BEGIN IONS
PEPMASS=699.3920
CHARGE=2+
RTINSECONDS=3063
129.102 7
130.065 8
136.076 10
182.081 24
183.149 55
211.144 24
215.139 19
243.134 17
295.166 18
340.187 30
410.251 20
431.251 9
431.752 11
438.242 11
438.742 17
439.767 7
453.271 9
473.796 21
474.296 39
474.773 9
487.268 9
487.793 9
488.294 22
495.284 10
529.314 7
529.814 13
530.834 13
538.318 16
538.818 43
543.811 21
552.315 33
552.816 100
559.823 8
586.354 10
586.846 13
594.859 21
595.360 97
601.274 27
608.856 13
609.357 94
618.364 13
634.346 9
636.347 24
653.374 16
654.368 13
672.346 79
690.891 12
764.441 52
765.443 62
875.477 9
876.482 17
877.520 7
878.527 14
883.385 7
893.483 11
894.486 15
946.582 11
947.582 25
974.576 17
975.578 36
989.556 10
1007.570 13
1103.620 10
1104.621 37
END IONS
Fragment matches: 129.102 a2 | 136.076 imm Y | 182.081 y1 | 295.166 y2 | 410.251 b4 | 431.251 b8 2+ | 487.793 b9 2+ | 552.315 b10 2+ | 608.856 b11 2+ | 634.346 y5 | 636.347 b6 | 764.441 b7 | 946.582 a9 | 974.576 b9 | 1103.620 b10
Assignment: VGPRPEKPIEIY (very strong)
Modified residues: none
Error: -1.4 ppm
Backbone bonds with an ion: 7 of 11
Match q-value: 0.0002
Observed mass: 1396.769 Da

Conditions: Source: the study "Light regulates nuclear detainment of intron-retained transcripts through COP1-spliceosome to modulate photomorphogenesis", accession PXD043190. Organism(s): Arabidopsis thaliana. Conditions of this sample: genotype: DCS2 overexpression (YFP tag); treatment: immunoprecipitation bait DCS2 (YFP tag). enzyme=trypsin. Recorded with HCD fragmentation (instrument: Orbitrap Fusion).